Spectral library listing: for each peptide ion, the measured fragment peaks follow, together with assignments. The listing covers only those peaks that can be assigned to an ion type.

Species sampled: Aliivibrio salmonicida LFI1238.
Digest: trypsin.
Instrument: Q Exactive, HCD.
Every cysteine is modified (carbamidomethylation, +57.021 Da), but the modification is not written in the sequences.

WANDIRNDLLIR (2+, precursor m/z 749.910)
112.087   62 <immonium R-NH3>
157.108   37 <y1-H2O>
158.091   93 <y1-NH3>
159.092   472 <immonium W>
175.119   942 <y1>
186.087   25 <int AN>
199.180   51 <int LL-CO>
227.175   51 <int LL>
230.077   29 <int ND>
230.129   136 <a2>
258.123   112 <b2>
271.176   140 <y2-NH3>
288.203   80 <y2>
301.114   26 <int AND>
343.161   37 <int NDI>
355.139   25 <b3-NH3>
372.167   23 <b3>
384.259   27 <y3-NH3>
401.286   57 <y3>
450.274   40 <y7^2+>
470.166   35 <b4-NH3>
487.193   59 <b4>
493.229   26 <b8^2+>
498.303   30 <y8-NH3^2+>
499.262   113 <int NDIR>
506.817   999 <y8^2+>
514.371   614 <y4>
549.769   32 <b9^2+>
555.817   23 <y9-NH3^2+>
564.329   36 <y9^2+>
612.839   35 <y10-NH3^2+>
629.397   39 <y5>
725.430   44 <y6-H2O>
726.418   30 <y6-NH3>
740.906   54 <parent-H2O^2+>
741.397   179 <parent-NH3^2+>
743.440   104 <y6>
756.380   23 <b6>
882.514   77 <y7-NH3>
968.420   28 <b8-NH3>
985.447   364 <b8>
995.599   45 <y8-NH3>
1098.533   69 <b9>
1110.627   31 <y9-NH3>
1183.620   32 <a10>
1194.599   23 <b10-NH3>
1211.617   117 <b10>
1224.671   71 <y10-NH3>
1295.706   50 <y11-NH3>
1296.708   105 <a11>
1324.702   96 <b11>
1325.704   101 <b11 iso1>
Confidence: 0.99